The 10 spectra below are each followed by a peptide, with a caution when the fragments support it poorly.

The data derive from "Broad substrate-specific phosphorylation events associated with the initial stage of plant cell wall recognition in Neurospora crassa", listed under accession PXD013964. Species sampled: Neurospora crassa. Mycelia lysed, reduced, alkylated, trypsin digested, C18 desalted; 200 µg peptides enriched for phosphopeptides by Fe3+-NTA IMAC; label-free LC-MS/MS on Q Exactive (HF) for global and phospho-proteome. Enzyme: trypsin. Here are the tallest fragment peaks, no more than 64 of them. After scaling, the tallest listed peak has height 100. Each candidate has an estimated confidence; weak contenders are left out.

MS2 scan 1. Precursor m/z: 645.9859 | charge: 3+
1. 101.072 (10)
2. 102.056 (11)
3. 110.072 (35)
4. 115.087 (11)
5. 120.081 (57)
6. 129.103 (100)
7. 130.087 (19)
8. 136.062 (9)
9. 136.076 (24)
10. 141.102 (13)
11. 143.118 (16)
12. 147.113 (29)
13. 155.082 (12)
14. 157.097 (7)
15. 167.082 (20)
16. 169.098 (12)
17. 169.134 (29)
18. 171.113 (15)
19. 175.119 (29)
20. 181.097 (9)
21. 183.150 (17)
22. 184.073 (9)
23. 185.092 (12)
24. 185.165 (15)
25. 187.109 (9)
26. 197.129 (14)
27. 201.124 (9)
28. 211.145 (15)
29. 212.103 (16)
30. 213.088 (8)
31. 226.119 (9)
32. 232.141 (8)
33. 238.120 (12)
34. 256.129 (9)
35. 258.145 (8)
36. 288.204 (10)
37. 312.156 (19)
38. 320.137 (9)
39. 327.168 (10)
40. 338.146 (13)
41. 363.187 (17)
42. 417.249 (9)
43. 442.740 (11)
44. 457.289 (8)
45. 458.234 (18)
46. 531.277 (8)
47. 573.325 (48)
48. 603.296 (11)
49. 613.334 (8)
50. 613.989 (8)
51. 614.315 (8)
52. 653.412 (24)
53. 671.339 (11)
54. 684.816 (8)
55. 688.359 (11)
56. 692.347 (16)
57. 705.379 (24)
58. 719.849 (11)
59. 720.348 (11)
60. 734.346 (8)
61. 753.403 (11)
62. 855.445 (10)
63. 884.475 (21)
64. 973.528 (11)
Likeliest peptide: KS[+79.9663]VSINSFPQPPRGEGR
Assignment confidence: 55%
Alternative assignments: KSVS[+79.9663]INSFPQPPRGEGR, probability 30%
The doubt is over which residue is modified.
Organism: Neurospora crassa
Explained peaks (top candidate): {"y1": 175.119, "y2": 232.141, "y3++": 181.097, "y11++": 614.315, "y12++": 671.339, "y16-H3PO4++": 855.445, "p-H3PO4+++": 613.334, "immonium Q": 101.072, "immonium E": 102.056, "immonium F": 120.081}

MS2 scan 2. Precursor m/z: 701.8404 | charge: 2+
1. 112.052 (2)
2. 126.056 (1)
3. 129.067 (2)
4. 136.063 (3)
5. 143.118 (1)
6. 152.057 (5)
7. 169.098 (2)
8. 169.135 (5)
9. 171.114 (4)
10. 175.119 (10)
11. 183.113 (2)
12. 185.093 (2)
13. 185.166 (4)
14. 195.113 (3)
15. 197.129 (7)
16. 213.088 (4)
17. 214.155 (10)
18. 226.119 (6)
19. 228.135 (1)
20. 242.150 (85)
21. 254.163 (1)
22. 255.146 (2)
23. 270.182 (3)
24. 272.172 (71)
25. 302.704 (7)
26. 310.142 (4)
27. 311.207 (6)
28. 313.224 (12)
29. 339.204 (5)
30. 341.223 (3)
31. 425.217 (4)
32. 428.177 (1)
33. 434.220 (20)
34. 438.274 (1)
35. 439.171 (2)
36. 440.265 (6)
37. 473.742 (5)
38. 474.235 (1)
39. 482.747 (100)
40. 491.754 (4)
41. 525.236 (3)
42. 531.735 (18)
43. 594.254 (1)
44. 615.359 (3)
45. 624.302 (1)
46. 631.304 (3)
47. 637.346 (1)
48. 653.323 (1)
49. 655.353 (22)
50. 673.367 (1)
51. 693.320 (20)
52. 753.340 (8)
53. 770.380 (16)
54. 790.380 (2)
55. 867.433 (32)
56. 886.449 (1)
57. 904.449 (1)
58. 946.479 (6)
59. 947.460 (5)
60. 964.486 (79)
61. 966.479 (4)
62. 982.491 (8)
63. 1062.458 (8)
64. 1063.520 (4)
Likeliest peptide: AGIVPPDSQVS[+79.9663]PR
Assignment confidence: 99%
Monoisotopic mass: 1401.6653 Da; Organism: Neurospora crassa; Residues the ladder does not order: A1-G2, P6-D7, S8-V10
Explained peaks: {"y1": 175.119, "y2": 272.172, "y3": 439.171, "y6": 753.340, "y9": 1062.458, "y9++": 531.735, "b2": 129.067, "b3": 242.150, "b4": 341.223, "b5": 438.274, "y2-H2O": 254.163, "y2-NH3": 255.146, "y4-H3PO4": 440.265, "y6-H3PO4": 655.353, "y7-H3PO4": 770.380, "y8-H3PO4": 867.433, "y8-H3PO4++": 434.220, "y9-H3PO4": 964.486, "y9-H3PO4++": 482.747, "a3": 214.155, "a4": 313.224, "p-NH3++": 693.320, "internal-GI-CO": 143.118, "internal-VP-CO": 169.135, "internal-GI": 171.114, "internal-PD-CO": 185.093, "internal-PP": 195.113, "internal-VP": 197.129, "internal-PD": 213.088, "internal-QV": 228.135, "internal-GIV": 270.182, "internal-PPD": 310.142, "internal-PDSQ": 428.177, "internal-PPDSQV": 624.302}

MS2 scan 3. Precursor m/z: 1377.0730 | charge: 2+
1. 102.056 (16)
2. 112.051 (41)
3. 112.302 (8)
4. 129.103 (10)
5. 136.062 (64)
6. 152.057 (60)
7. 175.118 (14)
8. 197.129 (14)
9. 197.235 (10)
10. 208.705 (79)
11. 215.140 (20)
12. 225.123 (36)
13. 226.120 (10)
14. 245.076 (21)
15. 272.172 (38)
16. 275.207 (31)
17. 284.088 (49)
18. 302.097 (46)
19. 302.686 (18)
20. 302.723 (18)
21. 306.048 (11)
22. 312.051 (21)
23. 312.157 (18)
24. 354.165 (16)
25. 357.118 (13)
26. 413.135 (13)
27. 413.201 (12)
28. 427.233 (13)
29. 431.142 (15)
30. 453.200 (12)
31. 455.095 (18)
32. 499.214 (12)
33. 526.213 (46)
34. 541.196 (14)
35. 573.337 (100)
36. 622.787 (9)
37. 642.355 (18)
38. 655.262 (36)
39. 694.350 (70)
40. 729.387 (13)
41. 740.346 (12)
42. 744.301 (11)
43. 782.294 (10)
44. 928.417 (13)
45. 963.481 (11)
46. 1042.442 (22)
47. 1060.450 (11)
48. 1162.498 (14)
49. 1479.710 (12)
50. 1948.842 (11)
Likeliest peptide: ELEGDEAGTGTPVDTSS[+79.9663]VTSS[+79.9663]PSNKK
Assignment confidence: 30%
Alternative assignments: ELEGDEAGTGTPVDT[+79.9663]SSVTSS[+79.9663]PSNKK, probability 30%; ELEGDEAGTGTPVDTS[+79.9663]SVTSS[+79.9663]PSNKK, probability 25%
The doubt is over which residue is modified.
Organism: Neurospora crassa
Explained peaks (top candidate): {"y2": 275.207, "y5": 573.337, "y6": 740.346, "y8": 928.417, "b7": 744.301, "b11": 1060.450, "y1-H2O": 129.103, "y6-H3PO4": 642.355, "y7-H3PO4": 729.387, "b2-H2O": 225.123, "b3-H2O": 354.165, "b5-H2O": 526.213, "b6-H2O": 655.262, "b11-H2O": 1042.442, "a1": 102.056, "a2": 215.140, "internal-EGD-H2O": 284.088, "internal-EGD": 302.097, "internal-PVD": 312.157, "internal-TPVD": 413.201, "internal-PSNK": 427.233, "internal-EGDE": 431.142}

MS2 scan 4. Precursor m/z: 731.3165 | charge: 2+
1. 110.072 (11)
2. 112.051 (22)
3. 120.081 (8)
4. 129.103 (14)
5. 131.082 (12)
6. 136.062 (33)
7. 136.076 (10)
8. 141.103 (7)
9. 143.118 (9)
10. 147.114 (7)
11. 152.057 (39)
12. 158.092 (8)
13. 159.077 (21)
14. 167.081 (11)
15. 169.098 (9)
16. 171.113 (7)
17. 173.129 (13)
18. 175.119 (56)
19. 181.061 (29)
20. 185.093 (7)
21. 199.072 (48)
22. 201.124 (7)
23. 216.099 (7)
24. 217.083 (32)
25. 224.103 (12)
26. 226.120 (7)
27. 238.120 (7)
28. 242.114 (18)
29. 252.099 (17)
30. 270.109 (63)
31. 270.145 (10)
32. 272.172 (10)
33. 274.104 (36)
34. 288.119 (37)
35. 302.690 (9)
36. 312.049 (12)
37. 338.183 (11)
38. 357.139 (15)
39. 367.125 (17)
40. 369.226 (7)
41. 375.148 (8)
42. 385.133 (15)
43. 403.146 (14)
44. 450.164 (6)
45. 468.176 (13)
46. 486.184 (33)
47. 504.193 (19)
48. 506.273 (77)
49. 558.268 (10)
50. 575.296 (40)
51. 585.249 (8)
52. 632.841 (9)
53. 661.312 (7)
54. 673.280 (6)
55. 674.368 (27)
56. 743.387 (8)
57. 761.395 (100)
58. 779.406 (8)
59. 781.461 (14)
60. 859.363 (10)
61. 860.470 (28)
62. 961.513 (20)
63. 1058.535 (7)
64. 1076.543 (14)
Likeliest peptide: [+42.0106]-SSADTVSVS[+79.9663]PAYR
Assignment confidence: 99%
Monoisotopic mass: 1460.6185 Da; Organism: Neurospora crassa; Residues the ladder does not order: S1-S2, S7-S9, P10-A11
Explained peaks: {"y1": 175.119, "y2": 338.183, "y4": 506.273, "y7": 859.363, "b2": 217.083, "b3": 288.119, "b4": 403.146, "b5": 504.193, "y1-NH3": 158.092, "y5-H3PO4": 575.296, "y6-H3PO4": 674.368, "y7-H3PO4": 761.395, "y8-H3PO4": 860.470, "y9-H3PO4": 961.513, "y10-H3PO4": 1076.543, "b2-H2O": 199.072, "b3-H2O": 270.109, "b4-H2O": 385.133, "b5-H2O": 486.184, "b6-H2O": 585.249, "a4": 375.148, "internal-SA-CO": 131.082, "internal-PA-CO": 141.103, "internal-SA": 159.077, "internal-PA": 169.098, "internal-TV-CO": 173.129, "internal-TV": 201.124, "internal-SAD": 274.104, "immonium Y": 136.076}

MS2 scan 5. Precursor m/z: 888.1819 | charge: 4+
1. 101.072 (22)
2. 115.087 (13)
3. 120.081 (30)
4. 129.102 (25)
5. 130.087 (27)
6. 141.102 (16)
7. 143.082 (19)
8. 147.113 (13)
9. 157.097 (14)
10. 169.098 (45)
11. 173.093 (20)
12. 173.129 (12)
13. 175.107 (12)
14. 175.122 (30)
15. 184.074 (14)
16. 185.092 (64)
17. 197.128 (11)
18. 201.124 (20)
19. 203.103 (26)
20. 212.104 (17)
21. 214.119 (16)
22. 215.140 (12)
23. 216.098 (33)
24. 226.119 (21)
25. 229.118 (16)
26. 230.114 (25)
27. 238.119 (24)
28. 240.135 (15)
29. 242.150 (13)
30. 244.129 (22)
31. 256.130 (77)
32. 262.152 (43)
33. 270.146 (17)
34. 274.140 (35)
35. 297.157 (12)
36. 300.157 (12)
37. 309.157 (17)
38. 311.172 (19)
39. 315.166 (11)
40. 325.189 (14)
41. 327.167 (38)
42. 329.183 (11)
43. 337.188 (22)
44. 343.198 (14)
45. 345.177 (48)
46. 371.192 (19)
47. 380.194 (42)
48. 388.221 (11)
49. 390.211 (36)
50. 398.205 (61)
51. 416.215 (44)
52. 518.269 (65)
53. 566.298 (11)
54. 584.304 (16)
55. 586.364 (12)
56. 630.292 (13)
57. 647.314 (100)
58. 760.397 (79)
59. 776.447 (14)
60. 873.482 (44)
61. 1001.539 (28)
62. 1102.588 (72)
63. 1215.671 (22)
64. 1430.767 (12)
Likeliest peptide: TTAAAPAPASTAS[+79.9663]PSSGNVEASLSQITQLLEQQSR
Assignment confidence: 50%
Alternative assignments: TTAAAPAPAS[+79.9663]TASPSSGNVEASLSQITQLLEQQSR, probability 10%; TTAAAPAPASTASPS[+79.9663]SGNVEASLSQITQLLEQQSR, probability 5%; TTAAAPAPAST[+79.9663]ASPSSGNVEASLSQITQLLEQQSR, probability 5%
The doubt is over which residue is modified.
Explained peaks (top candidate): {"y1": 175.122, "y2": 262.152, "y3": 390.211, "y4": 518.269, "y5": 647.314, "y6": 760.397, "y7": 873.482, "y8": 1001.539, "y9": 1102.588, "y10": 1215.671, "y12": 1430.767, "b2": 203.103, "b3": 274.140, "b4": 345.177, "b5": 416.215, "b7": 584.304, "y5-NH3": 630.292, "b2-H2O": 185.092, "b3-H2O": 256.130, "b4-H2O": 327.167, "b5-H2O": 398.205, "b7-H2O": 566.298, "a2": 175.107, "a5": 388.221, "internal-AA-CO": 115.087, "internal-AP-CO": 141.102, "internal-AA": 143.082, "internal-AP": 169.098, "internal-TA": 173.093, "internal-SL-CO": 173.129, "internal-IT-H2O": 197.128, "internal-SL": 201.124, "internal-TQ-H2O": 212.104, "internal-NV": 214.119, "internal-IT": 215.140, "internal-SQ": 216.098, "internal-TAA-H2O": 226.119, "internal-VE": 229.118, "internal-TQ": 230.114, "internal-AAP": 240.135, "internal-QI": 242.150, "internal-TAA": 244.129, "internal-VEA": 300.157, "internal-AAAP": 311.172, "internal-TAAA": 315.166, "internal-QIT-H2O": 325.189, "internal-LSQ": 329.183, "internal-APAP": 337.188, "internal-QIT": 343.198, "internal-LEQ": 371.192, "immonium Q": 101.072}

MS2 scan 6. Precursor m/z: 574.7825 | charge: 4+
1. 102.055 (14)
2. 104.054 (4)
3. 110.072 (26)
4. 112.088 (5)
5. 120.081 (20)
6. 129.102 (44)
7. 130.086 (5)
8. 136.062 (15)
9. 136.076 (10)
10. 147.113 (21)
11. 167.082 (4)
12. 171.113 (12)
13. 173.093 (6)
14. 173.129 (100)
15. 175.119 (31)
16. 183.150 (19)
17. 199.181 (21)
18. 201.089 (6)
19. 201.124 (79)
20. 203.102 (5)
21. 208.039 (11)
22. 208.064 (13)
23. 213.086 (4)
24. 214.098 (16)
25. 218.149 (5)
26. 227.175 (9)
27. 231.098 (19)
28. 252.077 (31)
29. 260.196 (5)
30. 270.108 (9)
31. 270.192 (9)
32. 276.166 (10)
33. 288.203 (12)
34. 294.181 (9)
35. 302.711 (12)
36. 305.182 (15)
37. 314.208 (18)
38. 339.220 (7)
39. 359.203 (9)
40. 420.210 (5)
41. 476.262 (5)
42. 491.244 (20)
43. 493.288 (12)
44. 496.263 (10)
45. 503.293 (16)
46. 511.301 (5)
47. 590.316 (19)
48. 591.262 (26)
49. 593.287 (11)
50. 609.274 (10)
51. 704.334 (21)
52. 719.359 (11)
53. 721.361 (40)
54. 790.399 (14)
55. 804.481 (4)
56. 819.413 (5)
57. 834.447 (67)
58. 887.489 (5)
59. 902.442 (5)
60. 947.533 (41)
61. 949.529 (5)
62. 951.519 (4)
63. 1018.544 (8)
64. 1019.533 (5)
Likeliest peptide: RLS[+79.9663]ATPITEVADTAAEVADSAK
Assignment confidence: 80%
Alternative assignments: RLSAT[+79.9663]PITEVADTAAEVADSAK, probability 15%
The doubt is over which residue is modified.
Organism: Neurospora crassa
Explained peaks (top candidate): {"y1": 147.113, "y2": 218.149, "y3": 305.182, "y4": 420.210, "y5": 491.244, "y6": 590.316, "y7": 719.359, "y8": 790.399, "b2": 270.192, "b5": 609.274, "b7": 819.413, "y1-H2O": 129.102, "y1-NH3": 130.086, "y2-NH3": 201.124, "b5-H3PO4": 511.301, "b5-H2O": 591.262, "b8-H2O": 902.442, "b9-H3PO4": 951.519, "b9-H3PO4++": 476.262, "immonium E": 102.055, "immonium R-NH3": 112.088}

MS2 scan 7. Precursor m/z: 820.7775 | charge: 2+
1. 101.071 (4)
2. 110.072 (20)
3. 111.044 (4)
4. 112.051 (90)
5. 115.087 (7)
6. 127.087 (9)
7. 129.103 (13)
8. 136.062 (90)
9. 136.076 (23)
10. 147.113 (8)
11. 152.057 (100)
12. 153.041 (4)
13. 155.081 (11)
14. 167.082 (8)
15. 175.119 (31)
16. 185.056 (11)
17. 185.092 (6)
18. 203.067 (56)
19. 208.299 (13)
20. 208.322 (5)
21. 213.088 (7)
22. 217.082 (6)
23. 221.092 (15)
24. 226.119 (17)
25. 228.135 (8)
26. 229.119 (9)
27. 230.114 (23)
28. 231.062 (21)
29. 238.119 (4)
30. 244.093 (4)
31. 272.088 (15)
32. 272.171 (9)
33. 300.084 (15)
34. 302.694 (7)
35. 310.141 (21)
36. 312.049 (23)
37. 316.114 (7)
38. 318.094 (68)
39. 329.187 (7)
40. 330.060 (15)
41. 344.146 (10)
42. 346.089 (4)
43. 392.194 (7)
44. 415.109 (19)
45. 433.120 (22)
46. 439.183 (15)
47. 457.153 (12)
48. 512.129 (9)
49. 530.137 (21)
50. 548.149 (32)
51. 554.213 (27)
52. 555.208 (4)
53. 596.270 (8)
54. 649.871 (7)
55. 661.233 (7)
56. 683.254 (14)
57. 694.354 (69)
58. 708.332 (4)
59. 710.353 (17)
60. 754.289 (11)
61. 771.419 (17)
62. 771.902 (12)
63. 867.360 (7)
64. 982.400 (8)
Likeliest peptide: AGPPDEDEALDDDS[+79.9663]D
Assignment confidence: 90%
Monoisotopic mass: 1639.5411 Da; Organism: Neurospora crassa; Residues the ladder does not order: A1-P3, P4-D15
Explained peaks: {"b3": 226.119, "y2-H3PO4": 203.067, "y3-H3PO4": 318.094, "y4-H3PO4": 433.120, "y5-H3PO4": 548.149, "y6-H3PO4": 661.233, "a2": 101.071}

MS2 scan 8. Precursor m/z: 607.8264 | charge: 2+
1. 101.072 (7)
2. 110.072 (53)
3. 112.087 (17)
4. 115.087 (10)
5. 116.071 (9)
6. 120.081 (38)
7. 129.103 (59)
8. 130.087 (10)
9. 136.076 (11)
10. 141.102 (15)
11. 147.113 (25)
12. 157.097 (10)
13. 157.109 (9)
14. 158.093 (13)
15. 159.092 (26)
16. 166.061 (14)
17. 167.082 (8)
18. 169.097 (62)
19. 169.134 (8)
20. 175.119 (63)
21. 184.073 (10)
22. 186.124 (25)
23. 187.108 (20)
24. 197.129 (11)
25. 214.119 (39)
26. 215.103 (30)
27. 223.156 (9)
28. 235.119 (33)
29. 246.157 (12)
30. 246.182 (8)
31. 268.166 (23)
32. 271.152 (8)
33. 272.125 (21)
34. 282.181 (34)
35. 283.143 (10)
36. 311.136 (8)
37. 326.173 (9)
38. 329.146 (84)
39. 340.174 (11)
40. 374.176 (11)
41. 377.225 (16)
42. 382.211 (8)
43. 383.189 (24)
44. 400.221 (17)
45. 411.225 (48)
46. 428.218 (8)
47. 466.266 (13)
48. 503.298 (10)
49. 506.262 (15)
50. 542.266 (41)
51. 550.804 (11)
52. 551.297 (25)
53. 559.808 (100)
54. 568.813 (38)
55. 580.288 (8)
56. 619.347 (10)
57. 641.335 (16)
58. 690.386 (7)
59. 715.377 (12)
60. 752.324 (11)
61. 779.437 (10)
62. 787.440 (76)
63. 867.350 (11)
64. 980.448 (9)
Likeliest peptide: GGVDVPALEMVK
Assignment confidence: 99%
Monoisotopic mass: 1213.6377 Da; Organism: Neurospora crassa; Residues the ladder does not order: none
Explained peaks: {"y1": 147.113, "y2": 246.182, "y3": 377.225, "y4": 506.262, "y5": 619.347, "y6": 690.386, "y7": 787.440, "y10++": 550.804, "b3": 214.119, "b4": 329.146, "b5": 428.218, "y1-H2O": 129.103, "y1-NH3": 130.087, "b4-H2O": 311.136, "a3": 186.124, "a5": 400.221, "internal-VPA": 268.166, "internal-GVD": 272.125, "internal-PAL": 282.181, "internal-LEM": 374.176, "internal-VDVP": 411.225, "internal-PALEM": 542.266, "internal-PALEMV": 641.335}

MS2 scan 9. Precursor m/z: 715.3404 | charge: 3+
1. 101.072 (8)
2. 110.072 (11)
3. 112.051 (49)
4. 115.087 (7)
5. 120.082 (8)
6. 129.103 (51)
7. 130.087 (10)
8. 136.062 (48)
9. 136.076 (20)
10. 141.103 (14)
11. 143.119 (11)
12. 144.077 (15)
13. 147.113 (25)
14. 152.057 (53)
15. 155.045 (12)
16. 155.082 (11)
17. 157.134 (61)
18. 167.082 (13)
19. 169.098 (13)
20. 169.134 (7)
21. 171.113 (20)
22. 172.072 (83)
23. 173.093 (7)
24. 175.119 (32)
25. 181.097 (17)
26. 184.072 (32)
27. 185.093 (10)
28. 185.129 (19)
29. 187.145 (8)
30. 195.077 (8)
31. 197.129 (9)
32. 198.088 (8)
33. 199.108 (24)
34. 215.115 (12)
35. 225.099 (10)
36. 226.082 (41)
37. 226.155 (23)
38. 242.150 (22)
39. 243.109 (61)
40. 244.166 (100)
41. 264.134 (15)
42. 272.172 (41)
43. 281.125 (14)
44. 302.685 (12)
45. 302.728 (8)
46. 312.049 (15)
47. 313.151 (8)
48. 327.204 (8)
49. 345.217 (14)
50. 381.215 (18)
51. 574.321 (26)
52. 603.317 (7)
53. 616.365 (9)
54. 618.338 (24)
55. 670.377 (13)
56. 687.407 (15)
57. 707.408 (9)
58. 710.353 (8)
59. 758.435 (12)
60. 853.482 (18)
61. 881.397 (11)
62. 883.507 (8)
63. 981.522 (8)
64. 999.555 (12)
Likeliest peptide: NGAPTIS[+79.9663]PTKS[+79.9663]ATALGATTPK
Assignment confidence: 30%
Alternative assignments: NGAPTIS[+79.9663]PTKSAT[+79.9663]ALGATTPK, probability 25%; NGAPTISPT[+79.9663]KSAT[+79.9663]ALGATTPK, probability 5%; NGAPTIS[+79.9663]PT[+79.9663]KSATALGATTPK, probability 5%
The doubt is over which residue is modified.
Explained peaks (top candidate): {"y1": 147.113, "y2": 244.166, "y3": 345.217, "y6": 574.321, "y7": 687.407, "y8": 758.435, "b2": 172.072, "b3": 243.109, "y1-H2O": 129.103, "y1-NH3": 130.087, "y2-H2O": 226.155, "y3-H2O": 327.204, "y7-NH3": 670.377, "y11-H3PO4": 999.555, "b2-NH3": 155.045, "b3-H2O": 225.099, "b3-NH3": 226.082, "a2": 144.077, "a3": 215.115, "internal-ALG": 242.150}

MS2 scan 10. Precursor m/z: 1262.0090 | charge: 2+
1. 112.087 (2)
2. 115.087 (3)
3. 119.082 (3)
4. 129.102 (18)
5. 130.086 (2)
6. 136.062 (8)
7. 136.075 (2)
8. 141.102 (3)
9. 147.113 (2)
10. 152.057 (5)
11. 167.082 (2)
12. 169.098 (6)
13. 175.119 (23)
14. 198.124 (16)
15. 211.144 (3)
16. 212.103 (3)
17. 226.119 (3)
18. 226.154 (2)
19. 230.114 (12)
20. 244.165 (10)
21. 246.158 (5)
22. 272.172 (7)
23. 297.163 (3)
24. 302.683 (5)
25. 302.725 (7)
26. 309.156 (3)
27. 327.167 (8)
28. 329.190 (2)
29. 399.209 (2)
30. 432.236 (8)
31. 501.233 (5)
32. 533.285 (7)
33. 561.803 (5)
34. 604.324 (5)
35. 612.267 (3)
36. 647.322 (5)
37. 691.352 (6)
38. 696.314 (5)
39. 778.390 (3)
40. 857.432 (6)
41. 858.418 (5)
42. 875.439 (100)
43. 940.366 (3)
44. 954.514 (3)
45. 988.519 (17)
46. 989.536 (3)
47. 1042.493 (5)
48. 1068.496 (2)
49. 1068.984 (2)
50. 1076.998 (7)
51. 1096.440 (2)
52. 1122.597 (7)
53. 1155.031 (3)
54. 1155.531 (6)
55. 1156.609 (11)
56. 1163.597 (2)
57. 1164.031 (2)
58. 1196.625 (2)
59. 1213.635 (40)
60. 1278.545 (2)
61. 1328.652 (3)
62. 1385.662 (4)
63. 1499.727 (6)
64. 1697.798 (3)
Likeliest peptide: S[+79.9663]SSKEES[+79.9663]ENGDGPALPSSATWAR
Assignment confidence: 55%
Alternative assignments: SSS[+79.9663]KEES[+79.9663]ENGDGPALPSSATWAR, probability 25%; SS[+79.9663]SKEES[+79.9663]ENGDGPALPSSATWAR, probability 20%
The doubt is over which residue is modified.
Organism: Neurospora crassa
Explained peaks (top candidate): {"y1": 175.119, "y2": 246.158, "y3": 432.236, "y4": 533.285, "y5": 604.324, "y6": 691.352, "y7": 778.390, "y8": 875.439, "y9": 988.519, "y11": 1156.609, "y12": 1213.635, "y13": 1328.652, "y14": 1385.662, "y15": 1499.727, "y8-H2O": 857.432, "y8-NH3": 858.418, "y12-NH3": 1196.625, "y17-H3PO4": 1697.798, "y20-H3PO4++": 1042.493, "b5-H3PO4": 501.233, "internal-PA-CO": 141.102, "internal-PA": 169.098, "internal-LP": 211.144, "internal-GPA": 226.119, "immonium R-NH3": 112.087}